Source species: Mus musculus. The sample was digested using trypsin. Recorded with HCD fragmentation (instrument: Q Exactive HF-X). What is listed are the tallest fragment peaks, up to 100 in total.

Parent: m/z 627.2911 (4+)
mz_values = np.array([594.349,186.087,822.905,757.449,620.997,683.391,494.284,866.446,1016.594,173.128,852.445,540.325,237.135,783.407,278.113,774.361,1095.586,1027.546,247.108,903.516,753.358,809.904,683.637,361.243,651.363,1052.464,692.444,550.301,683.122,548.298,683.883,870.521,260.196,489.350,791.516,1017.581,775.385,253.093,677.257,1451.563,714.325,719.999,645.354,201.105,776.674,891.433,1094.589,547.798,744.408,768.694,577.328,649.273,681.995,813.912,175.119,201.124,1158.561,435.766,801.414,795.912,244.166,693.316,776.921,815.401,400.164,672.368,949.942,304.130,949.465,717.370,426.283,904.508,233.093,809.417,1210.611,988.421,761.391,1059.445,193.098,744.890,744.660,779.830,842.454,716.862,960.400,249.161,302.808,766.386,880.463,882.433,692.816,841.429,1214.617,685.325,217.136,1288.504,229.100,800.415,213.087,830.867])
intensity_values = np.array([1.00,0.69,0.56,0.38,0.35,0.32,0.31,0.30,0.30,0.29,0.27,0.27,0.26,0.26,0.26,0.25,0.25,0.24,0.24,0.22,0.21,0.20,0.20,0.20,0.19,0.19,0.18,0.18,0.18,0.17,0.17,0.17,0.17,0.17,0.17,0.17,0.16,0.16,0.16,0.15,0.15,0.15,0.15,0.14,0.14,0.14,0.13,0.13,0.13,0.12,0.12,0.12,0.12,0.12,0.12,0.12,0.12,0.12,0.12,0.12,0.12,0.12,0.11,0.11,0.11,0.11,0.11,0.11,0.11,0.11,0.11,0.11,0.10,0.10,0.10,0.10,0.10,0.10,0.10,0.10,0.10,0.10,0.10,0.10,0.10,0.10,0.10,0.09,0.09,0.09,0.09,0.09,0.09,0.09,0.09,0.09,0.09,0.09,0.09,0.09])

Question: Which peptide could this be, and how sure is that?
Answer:
#1 GQYNFDHPDAFDNDLMHKTLK [0.99]

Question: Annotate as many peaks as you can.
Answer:
b2: 186.087
y2: 260.196
y3: 361.243
y7++: 435.766
y9++: 550.301
y17+++: 681.995
y12++: 716.862
y18+++: 719.999
y6: 757.449
y19+++: 774.361
y14-H2O++: 813.912
y14++: 822.905
y7: 870.521
y15-H2O++: 882.433
y15++: 891.433
y10: 1214.617

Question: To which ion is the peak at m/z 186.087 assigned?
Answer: The ion b2 gives the peak at m/z 186.087; it corresponds to the first 2 residues (GQ), charge 1+.